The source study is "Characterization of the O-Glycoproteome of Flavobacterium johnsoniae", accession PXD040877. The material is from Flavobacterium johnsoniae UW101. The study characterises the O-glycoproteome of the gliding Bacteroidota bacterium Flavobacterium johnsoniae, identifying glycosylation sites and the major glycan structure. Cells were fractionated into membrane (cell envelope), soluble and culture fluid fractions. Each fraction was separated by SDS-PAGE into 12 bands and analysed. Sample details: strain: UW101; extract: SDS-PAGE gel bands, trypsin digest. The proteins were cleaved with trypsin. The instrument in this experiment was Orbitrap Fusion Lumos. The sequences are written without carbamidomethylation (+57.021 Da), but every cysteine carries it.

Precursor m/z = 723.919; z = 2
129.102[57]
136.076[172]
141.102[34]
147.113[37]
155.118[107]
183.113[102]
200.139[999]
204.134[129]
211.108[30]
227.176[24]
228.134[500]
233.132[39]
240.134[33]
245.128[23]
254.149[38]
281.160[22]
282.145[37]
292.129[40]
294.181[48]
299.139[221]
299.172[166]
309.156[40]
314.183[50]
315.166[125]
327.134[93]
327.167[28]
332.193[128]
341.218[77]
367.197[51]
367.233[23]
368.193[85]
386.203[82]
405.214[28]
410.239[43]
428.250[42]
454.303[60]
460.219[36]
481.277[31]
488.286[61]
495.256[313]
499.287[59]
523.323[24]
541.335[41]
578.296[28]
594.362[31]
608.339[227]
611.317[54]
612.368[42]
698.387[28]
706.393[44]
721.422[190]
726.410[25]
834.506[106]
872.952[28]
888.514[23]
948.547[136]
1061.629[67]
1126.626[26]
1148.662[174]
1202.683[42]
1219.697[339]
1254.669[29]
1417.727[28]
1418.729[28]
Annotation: {"y1": 147.113, "y2": 204.134, "y3": 332.193, "y4": 495.256, "y5": 608.339, "y6": 721.422, "y7": 834.506, "y8": 948.547, "y9": 1061.629, "y10": 1148.662, "y11": 1219.697, "b2": 228.134, "b3": 299.172, "b4": 386.203, "b5": 499.287, "b7": 726.410, "y1-H2O": 129.102, "y3-H2O": 314.183, "y3-NH3": 315.166, "y11-NH3": 1202.683, "b2-NH3": 211.108, "b3-H2O": 281.160, "b3-NH3": 282.145, "b4-H2O": 368.193, "b5-H2O": 481.277, "a2": 200.139, "int(IL)": 227.176, "int(YQ)": 292.129, "int(LNI)": 341.218, "int(LYQ)": 405.214, "int(SLNI)": 428.250, "int(LNIL)": 454.303, "Imm-Y": 136.076}
Suggested sequence: NIASLNILLYQGK (confidence 99%)
Theoretical neutral mass: 1445.8242 Da | Matched intensity: 76% | Backbone bonds with an ion: 11 of 12 | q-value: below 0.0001